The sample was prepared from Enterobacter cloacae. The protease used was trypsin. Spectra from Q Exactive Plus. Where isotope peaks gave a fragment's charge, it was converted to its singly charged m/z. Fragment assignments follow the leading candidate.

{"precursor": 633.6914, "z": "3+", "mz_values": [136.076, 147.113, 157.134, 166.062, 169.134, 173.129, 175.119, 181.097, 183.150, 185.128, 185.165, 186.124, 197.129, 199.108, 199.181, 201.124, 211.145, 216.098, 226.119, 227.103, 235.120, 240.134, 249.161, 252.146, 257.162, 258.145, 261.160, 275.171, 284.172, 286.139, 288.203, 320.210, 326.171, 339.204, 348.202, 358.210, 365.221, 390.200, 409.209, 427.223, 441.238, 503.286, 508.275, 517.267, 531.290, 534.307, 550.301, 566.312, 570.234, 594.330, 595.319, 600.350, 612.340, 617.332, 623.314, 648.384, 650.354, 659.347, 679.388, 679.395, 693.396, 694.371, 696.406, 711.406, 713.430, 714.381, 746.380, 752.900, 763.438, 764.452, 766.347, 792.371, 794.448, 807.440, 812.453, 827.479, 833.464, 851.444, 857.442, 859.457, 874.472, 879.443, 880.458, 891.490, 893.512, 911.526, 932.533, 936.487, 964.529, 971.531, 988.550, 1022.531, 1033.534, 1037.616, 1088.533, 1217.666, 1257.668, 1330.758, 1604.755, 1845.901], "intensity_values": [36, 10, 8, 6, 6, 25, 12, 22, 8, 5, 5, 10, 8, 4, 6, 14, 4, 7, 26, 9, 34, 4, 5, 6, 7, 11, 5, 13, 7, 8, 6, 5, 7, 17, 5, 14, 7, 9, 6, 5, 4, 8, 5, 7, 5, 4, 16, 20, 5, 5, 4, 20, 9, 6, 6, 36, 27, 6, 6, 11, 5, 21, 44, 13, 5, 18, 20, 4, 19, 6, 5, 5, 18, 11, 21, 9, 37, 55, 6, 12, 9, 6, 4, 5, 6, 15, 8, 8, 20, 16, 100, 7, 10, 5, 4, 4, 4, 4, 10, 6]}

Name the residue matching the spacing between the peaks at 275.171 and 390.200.
For a gap of 115.029, the match is aspartate (D), with residue mass 115.027.

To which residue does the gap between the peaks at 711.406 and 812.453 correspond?
That is a gap of 101.047, so it matches threonine (T) (residue mass 101.048).

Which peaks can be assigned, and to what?
- 147.113: y1 +K
- 275.171: y2 +Q
- 390.200: y3 +D
- 503.286: y4 +L
- 252.146: y4++
- 650.354: y5 +F
- 763.438: y6 +I
- 891.490: y7 +Q
- 988.550: y8 +P
- 201.124: b2 +TV
- 258.145: b3 +G
- 711.406: b7
- 812.453: b8 +T
- 911.526: b9 +V
- 257.162: y2-H2O
- 874.472: y7-NH3
- 971.531: y8-NH3
- 240.134: b3-H2O
- 693.396: b7-H2O
- 794.448: b8-H2O
- 893.512: b9-H2O
- 173.129: a2
- 326.171: int PVE
- 339.204: int PQI
- 427.223: int PVET
- 714.381: int PQIFLD
- 764.452: y6 13C

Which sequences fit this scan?
1) TVGKPVETVPQIFLDQK [confident]

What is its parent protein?
GrxA family glutaredoxin (HWQ14_20135, A0A4Q4AFN4), residues 51 to 67; number of other genes with the same peptide: 2.

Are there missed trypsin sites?
Count: 0.

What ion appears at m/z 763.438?
Peak m/z 763.438 -> y6: the last 6 residues (IFLDQK), charge 1+.

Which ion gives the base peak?
The peak at m/z 988.550 is the ion y8, which here means the last 8 residues (PQIFLDQK), charge 1+.